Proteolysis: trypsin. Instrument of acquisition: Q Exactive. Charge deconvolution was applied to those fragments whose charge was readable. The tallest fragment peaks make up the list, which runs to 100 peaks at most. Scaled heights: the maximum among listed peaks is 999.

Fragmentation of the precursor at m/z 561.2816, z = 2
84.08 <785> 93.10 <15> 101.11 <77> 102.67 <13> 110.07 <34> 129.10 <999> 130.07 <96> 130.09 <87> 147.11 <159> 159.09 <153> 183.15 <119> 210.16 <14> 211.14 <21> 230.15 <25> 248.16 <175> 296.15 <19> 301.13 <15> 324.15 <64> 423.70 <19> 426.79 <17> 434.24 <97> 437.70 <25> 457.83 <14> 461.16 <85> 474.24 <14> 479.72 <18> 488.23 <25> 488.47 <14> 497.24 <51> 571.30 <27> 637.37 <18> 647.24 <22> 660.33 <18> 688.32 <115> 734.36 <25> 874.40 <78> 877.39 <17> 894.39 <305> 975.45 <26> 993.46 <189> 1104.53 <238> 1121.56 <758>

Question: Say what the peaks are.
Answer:
y1 +K 147.11
y2 +T 248.16
y3 +W 434.24
y4 +H 571.30
y5 +Y 734.36
y6 +C(+57.02) 894.39
y7 +V 993.46
y7^2+ 497.24
b5 688.32
b6 +W 874.40
b6^2+ 437.70
b7 +T 975.45
b7^2+ 488.23
y1-H2O 129.10
y1-NH3 130.09
y2-H2O 230.15
b2-H2O 210.16
b2-NH3 211.14
b7-NH3^2+ 479.72
a1 101.11
a5 660.33
prec 1121.56
int. C(+57.02)YH 461.16
int. C(+57.02)YHW 647.24
Imm-K-NH3 84.08
Imm-H 110.07
Imm-W 159.09

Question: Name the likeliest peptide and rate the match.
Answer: KVC(+57.02)YHWTK
Est. probability: 0.99

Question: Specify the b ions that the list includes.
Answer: b5, b6 and b7.

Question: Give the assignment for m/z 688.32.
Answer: The signal at m/z 688.32 corresponds to b5, namely the first 5 residues (KVCYH), charge 1+.